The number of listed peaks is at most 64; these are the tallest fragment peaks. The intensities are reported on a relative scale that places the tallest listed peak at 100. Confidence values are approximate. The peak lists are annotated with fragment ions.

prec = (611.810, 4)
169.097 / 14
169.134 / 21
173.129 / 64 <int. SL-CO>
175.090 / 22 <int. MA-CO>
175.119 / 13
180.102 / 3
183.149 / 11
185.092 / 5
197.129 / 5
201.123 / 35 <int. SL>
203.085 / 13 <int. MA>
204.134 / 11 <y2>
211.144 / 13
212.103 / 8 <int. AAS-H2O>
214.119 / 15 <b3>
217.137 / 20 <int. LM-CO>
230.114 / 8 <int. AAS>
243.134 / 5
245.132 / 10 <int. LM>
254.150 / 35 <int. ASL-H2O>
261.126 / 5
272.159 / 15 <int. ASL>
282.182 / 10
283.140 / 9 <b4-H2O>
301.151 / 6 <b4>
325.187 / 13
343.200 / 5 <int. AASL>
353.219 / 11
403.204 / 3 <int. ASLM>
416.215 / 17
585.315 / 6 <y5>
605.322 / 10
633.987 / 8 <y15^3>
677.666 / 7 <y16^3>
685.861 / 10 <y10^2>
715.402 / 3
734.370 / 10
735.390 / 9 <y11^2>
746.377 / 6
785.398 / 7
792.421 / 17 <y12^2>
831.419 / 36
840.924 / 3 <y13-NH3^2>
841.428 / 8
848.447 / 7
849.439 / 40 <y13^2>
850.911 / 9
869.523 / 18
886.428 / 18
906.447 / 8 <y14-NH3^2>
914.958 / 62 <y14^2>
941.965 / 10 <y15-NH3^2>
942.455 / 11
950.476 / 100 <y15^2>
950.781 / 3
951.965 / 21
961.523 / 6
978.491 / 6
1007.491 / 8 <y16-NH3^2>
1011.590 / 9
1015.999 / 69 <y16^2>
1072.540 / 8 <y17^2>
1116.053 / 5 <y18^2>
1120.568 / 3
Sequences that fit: {"AAASLMAMNNVYYRFRHMIGK": "very strong"}
Elemental formula: C108H170N32O27S3; Calculated monoisotopic mass: 2443.2075 Da; Explained intensity: 66%; Bond coverage: 11 of 20; Protein: Alkyl hydroperoxide reductase AhpD (ahpD, Q1DC08); Position in protein: 76-96; Residues the ladder does not order: Y12-R16, H17-I19, G20-K21

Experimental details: The sample was taken from Myxococcus xanthus DK 1622. For digestion, trypsin was used. For these measurements the instrument was Q Exactive.